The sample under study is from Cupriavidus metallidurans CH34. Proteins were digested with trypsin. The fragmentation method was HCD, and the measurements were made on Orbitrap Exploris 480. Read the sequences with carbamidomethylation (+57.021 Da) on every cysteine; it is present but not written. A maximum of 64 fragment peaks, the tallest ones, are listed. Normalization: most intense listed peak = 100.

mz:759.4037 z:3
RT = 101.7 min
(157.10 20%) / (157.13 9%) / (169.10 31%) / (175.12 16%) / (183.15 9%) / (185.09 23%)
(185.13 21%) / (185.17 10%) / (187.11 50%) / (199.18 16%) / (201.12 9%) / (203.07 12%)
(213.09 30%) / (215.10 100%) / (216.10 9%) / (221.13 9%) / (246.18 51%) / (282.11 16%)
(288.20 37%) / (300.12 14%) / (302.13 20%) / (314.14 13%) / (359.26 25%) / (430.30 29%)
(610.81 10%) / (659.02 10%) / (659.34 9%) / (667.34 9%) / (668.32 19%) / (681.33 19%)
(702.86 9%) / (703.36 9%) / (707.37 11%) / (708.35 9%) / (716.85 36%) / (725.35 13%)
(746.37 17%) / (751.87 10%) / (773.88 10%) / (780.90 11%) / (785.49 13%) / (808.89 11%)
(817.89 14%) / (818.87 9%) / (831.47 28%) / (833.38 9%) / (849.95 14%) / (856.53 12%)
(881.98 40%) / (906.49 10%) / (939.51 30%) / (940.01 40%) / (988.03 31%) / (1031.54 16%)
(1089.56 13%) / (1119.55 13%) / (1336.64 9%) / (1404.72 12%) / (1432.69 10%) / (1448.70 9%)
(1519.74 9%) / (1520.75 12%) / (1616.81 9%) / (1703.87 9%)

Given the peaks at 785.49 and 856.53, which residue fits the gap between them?
The residue matching the gap of 71.04 is alanine (A), residue mass 71.04.

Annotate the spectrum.
y2 +VK: 246.18
y3 +I: 359.26
y4 +A: 430.30
y8: 785.49
y9 +A: 856.53
y15++: 831.47
y17++ +DT: 939.51
y18++ +P: 988.03
y18+++: 659.02
y19++ +S: 1031.54
b2 +VD: 215.10
b3 +S: 302.13
a2: 187.11
DSP-H2O internal: 282.11
DSP internal: 300.12
y17++ iso1: 940.01

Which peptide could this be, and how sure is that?
1. VDSPDTFERPIYAGNAIAIVK	secure, 99%